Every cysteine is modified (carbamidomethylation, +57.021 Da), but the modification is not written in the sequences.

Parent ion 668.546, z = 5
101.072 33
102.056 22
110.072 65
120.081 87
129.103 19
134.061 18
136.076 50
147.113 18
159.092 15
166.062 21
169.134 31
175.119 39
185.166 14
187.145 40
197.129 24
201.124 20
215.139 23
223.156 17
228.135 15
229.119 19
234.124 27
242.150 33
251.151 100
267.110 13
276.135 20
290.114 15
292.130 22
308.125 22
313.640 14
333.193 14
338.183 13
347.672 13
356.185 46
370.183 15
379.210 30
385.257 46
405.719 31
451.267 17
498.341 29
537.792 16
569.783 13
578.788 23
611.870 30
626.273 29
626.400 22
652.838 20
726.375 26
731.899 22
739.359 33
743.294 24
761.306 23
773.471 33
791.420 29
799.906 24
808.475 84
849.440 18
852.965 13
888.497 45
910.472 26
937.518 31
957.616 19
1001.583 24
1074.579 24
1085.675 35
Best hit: LNM(+15.99)HNLVEPVNK(+114.04)DLEFQLHEPFLLYR
P(correct): 99%
Mods: oxidation on M3 and a diglycine remnant of ubiquitin on K12
Chemical formula: C152H232N40O43S
Calculated monoisotopic mass: 3337.6918 Da
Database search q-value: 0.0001
Protein: mRNA-decapping enzyme 1A (DCP1A, Q9NPI6)
Species: Homo sapiens
Identified fragments: 120.08 -> immonium F, 808.48 -> y6, 110.07 -> immonium H, 136.08 -> immonium Y, 175.12 -> y1, 101.07 -> immonium Q, 739.36 -> b6, 937.52 -> y7, 379.21 -> internal-QLH, 791.42 -> y18^3, 626.27 -> b5, 910.47 -> y14^2, 1074.58 -> y8, 102.06 -> immonium E, 731.90 -> y11^2, 451.27 -> y3, 537.79 -> y8^2, 228.14 -> b2, 370.18 -> b6^2, 313.64 -> b5^2, 852.97 -> y13^2, 338.18 -> y2
Apparently also in the isolation window: YHQCATIQLDFQLPIR [z=3] - 385.26 -> y3, 498.34 -> y4, 626.40 -> y5, 761.31 -> b6, 773.47 -> y6, 888.50 -> y7, 1001.58 -> y8

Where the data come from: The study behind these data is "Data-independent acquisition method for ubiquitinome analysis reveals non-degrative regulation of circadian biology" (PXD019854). Species: Homo sapiens. Sample conditions: strain: U2OS; material: cells; treatment: MG132 (proteasome inhibitor); dose: 10 µM; time: 4 h; medium: DMEM with 10% fetal bovine serum; extract: diGly (K-ε-GG) antibody enrichment; fraction: pool P2. The protein sample was treated with trypsin for digestion. For these measurements the instrument was Q Exactive and fragmentation was done by HCD.